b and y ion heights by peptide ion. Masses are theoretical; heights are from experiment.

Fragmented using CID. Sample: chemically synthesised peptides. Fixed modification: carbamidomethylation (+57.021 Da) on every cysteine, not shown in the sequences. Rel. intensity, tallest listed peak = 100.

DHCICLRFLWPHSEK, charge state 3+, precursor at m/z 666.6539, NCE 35
207.066 4 b3 2+
250.627 1 y4 2+
253.093 61 b2
263.608 1 b4 2+
276.155 15 y2
299.153 3 y5 2+
363.187 22 y3
392.193 10 y6 2+
400.165 5 b6 2+
413.124 21 b3
448.735 7 y7 2+
478.215 22 b7 2+
500.246 19 y4
522.269 12 y8 2+
526.208 13 b4
551.750 29 b8 2+
597.299 56 y5
608.292 59 b9 2+
656.862 34 y10 2+
686.238 11 b5
701.331 49 b10 2+
736.877 25 y11 2+
749.858 14 b11 2+
783.378 25 y6
793.419 100 y12 2+
799.323 14 b6
861.903 19 b13 2+
896.462 11 y7
926.424 23 b14 2+
955.424 5 b7
1043.531 9 y8
1102.492 3 b8
1199.632 1 y9
1215.576 5 b9
1401.656 4 b10

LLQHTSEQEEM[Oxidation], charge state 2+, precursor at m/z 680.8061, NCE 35
227.175 3 b2
295.096 19 y2
297.174 1 b5 2+
340.690 1 b6 2+
355.234 3 b3
405.211 1 b7 2+
424.138 11 y3
492.293 9 b4
552.197 26 y4
567.722 12 y9 2+
593.341 16 b5
624.264 3 y10 2+
680.373 2 b6
681.240 1 y5
768.272 9 y6
809.415 50 b7
869.319 8 y7
937.474 88 b8
1006.378 8 y8
1066.516 86 b9
1134.437 7 y9
1195.559 100 b10
1247.521 1 y10

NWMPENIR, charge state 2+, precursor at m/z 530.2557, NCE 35
175.119 1 y1
266.148 1 y4 2+
288.203 1 y2
301.130 52 b2
314.674 1 y5 2+
380.195 2 y6 2+
402.246 1 y3
432.170 43 b3
473.234 3 y7 2+
628.341 100 y5
658.265 1 b5
759.382 71 y6
772.308 1 b6
885.392 1 b7
945.461 1 y7

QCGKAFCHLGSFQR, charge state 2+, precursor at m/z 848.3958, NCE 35
289.096 3 b2
303.178 1 y2
346.118 3 b3
450.246 9 y3
474.213 5 b4
495.208 3 b8 2+
502.740 12 y8 2+
537.278 13 y4
545.250 3 b5
576.274 1 y9 2+
580.260 2 b10 2+
594.299 28 y5
611.793 5 y10 2+
692.318 5 b6
697.311 5 b12 2+
704.351 17 y12 2+
707.383 18 y6
761.340 10 b13 2+
784.366 100 y13 2+
852.349 1 b7
989.408 3 b8
1004.473 19 y8
1102.492 3 b9
1151.542 12 y9
1159.514 2 b10
1222.579 23 y10
1246.546 1 b11
1350.674 2 y11
1393.614 4 b12
1407.695 6 y12
1521.673 5 b13
1567.726 2 y13

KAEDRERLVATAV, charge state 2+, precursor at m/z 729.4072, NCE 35
290.171 1 y3
329.182 3 b3
361.208 1 y4
365.180 1 b6 2+
365.235 1 y7 2+
443.230 5 b7 2+
444.209 23 b4
460.277 2 y5
499.773 8 b8 2+
507.806 81 y9 2+
549.307 17 b9 2+
565.320 100 y10 2+
573.361 4 y6
584.825 18 b10 2+
600.310 17 b5
635.349 17 b11 2+
665.360 27 y12 2+
670.868 99 b12 2+
858.504 14 y8
885.454 8 b7
998.538 4 b8
1014.605 29 y9
1097.606 1 b9
1129.632 4 y10
1168.643 1 b10
1258.675 1 y11
1269.691 1 b11
1329.712 1 y12
1340.728 1 b12

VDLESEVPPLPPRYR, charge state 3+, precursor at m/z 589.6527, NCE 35
175.119 1 y1
215.103 5 b2
247.645 1 y3 2+
296.172 1 y4 2+
328.187 5 b3
338.182 1 y2
344.698 14 y5 2+
401.240 3 y6 2+
449.767 2 y7 2+
457.229 12 b4
494.283 3 y3
498.293 48 y8 2+
544.261 5 b5
547.827 20 y9 2+
591.336 1 y4
612.348 23 y10 2+
655.864 100 y11 2+
673.304 8 b6
688.389 1 y5
715.388 1 b13 2+
720.386 49 y12 2+
772.372 15 b7
776.928 51 y13 2+
796.920 1 b14 2+
801.473 1 y6
834.441 15 y14 2+
869.425 1 b8
898.526 1 y7
966.478 1 b9
995.578 1 y8
1079.562 2 b10
1094.647 1 y9
1176.615 1 b11

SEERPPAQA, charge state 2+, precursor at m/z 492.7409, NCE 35
217.082 9 b2
218.114 3 y2
289.151 1 y3
320.182 1 y6 2+
346.124 2 b3
384.188 2 b7 2+
384.704 1 y7 2+
386.203 1 y4
448.217 100 b8 2+
483.256 19 y5
502.226 14 b4
599.278 1 b5
639.357 5 y6
696.331 1 b6
767.368 8 b7
768.400 18 y7
895.427 1 b8
897.442 1 y8

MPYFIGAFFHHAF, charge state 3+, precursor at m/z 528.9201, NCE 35
166.086 1 y1
229.101 3 b2
237.123 2 y2
374.182 1 y3
392.164 2 b3
403.193 3 y6 2+
467.222 10 y8 2+
511.241 66 y4
523.764 3 y9 2+
539.232 1 b4
597.298 5 y10 2+
606.289 1 b10 2+
652.316 1 b5
658.310 2 y5
674.818 4 b11 2+
678.830 29 y11 2+
709.338 3 b6
710.337 7 b12 2+
727.356 100 y12 2+
780.375 4 b7
805.378 3 y6
876.415 2 y7
927.443 1 b8
1046.521 2 y9
1211.571 1 b10

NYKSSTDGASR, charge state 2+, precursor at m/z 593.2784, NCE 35
278.114 8 b2
390.210 56 y4
406.208 15 b3
454.725 40 y9 2+
462.707 10 b9 2+
493.241 30 b4
506.223 29 b10 2+
536.257 18 y10 2+
580.273 65 b5
681.320 9 b6
693.316 32 y7
780.348 100 y8
796.347 9 b7
908.443 69 y9
1011.438 4 b10
1071.506 5 y10

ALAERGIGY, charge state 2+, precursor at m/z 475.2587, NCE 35
182.081 25 y1
185.128 26 b2
239.103 48 y2
256.166 6 b3
271.158 1 b5 2+
283.158 1 y5 2+
347.680 1 y6 2+
352.187 1 y3
356.211 1 b7 2+
383.198 26 y7 2+
384.722 10 b8 2+
385.208 10 b4
409.208 5 y4
439.740 10 y8 2+
541.309 7 b5
565.309 7 y5
598.331 3 b6
694.352 19 y6
711.415 77 b7
765.389 100 y7
768.436 31 b8
878.473 1 y8

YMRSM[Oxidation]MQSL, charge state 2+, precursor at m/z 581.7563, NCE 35
219.134 21 y2
295.111 4 b2
343.143 1 b5 2+
347.193 5 y3
408.664 3 b6 2+
451.212 32 b3
472.693 24 b7 2+
478.233 12 y4
500.225 3 y8 2+
516.209 100 b8 2+
538.244 9 b4
625.268 1 y5
685.280 5 b5
712.300 9 y6
816.320 26 b6
868.402 22 y7
944.379 44 b7
999.442 1 y8
1031.411 5 b8

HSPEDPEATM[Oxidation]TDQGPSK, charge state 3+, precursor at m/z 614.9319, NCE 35
225.098 6 b2
226.100 3 b4 2+
234.145 5 y2
316.156 5 y6 2+
322.151 1 b3
331.198 21 y3
332.140 8 b6 2+
366.680 5 y7 2+
388.219 51 y4
396.662 14 b7 2+
432.180 25 b8 2+
440.197 18 y8 2+
451.194 6 b4
482.704 49 b9 2+
490.721 51 y9 2+
516.278 24 y5
526.240 29 y10 2+
556.222 35 b10 2+
566.221 100 b5
590.761 21 y11 2+
631.305 32 y6
639.288 15 y12 2+
663.273 7 b6
664.259 27 b12 2+
728.288 69 b13 2+
732.352 69 y7
756.799 40 b14 2+
761.322 7 y14 2+
792.316 61 b7
805.325 5 b15 2+
809.849 5 y15 2+
848.841 66 b16 2+
853.365 4 y16 2+
863.353 40 b8
879.388 29 y8
964.401 15 b9
980.435 20 y9
1051.472 4 y10
1111.436 3 b10
1180.515 1 y11
1327.511 1 b12
1512.591 1 b14

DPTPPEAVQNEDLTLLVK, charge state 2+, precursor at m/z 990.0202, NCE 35
314.135 1 b3
359.265 1 y3
411.187 1 b4
472.349 1 y4
508.240 1 b5
573.397 1 y5
586.830 1 y10 2+
637.283 1 b6
686.481 2 y6
708.320 2 b7
736.404 1 y13 2+
784.930 3 y14 2+
807.388 4 b8
833.457 100 y15 2+
883.980 17 y16 2+
930.551 1 y8
932.507 2 y17 2+
1044.594 3 y9
1049.490 1 b10
1172.652 6 y10
1178.532 1 b11
1271.721 7 y11
1293.559 1 b12
1342.758 5 y12
1471.800 1 y13
1507.691 1 b14
1568.853 5 y14
1620.775 1 b15
1665.906 4 y15
1766.953 1 y16
1832.928 1 b17